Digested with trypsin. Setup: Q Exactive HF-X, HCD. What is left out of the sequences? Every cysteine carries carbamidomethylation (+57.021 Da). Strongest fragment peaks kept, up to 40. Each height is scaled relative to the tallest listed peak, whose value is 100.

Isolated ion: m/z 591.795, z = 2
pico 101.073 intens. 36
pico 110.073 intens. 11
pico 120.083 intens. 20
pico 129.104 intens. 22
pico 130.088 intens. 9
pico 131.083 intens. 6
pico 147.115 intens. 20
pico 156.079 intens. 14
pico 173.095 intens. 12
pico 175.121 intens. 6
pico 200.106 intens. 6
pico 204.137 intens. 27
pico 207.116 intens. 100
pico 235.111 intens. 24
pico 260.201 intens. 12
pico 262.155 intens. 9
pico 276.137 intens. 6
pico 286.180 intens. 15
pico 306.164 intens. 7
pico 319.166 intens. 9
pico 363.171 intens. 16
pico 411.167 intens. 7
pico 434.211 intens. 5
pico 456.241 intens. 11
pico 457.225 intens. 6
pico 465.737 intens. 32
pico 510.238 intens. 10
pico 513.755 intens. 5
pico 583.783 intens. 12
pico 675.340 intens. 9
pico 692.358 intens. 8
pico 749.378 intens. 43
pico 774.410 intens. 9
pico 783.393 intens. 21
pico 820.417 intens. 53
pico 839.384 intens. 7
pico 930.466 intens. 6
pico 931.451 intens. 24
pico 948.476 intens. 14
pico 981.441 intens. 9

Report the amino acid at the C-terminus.
Lysine, K.

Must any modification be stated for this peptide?
No, none to report.

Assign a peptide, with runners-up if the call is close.
SFQAGTSDEIK
Assignment confidence: 99%

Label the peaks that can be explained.
207.116 is a2+; 820.417 is y8+; 749.378 is y7+; 101.073 is Imm-Q; 465.737 is y9-H2O++; 931.451 is y9-NH3+; 235.111 is b2+; 129.104 is y1-H2O+; 147.115 is y1+; 120.083 is Imm-F; 363.171 is b3+; 948.476 is y9+; 260.201 is y2+; 130.088 is y1-NH3+; 692.358 is y6+; 276.137 is FQ internal; 200.106 is QA internal; 930.466 is y9-H2O+; 434.211 is b4+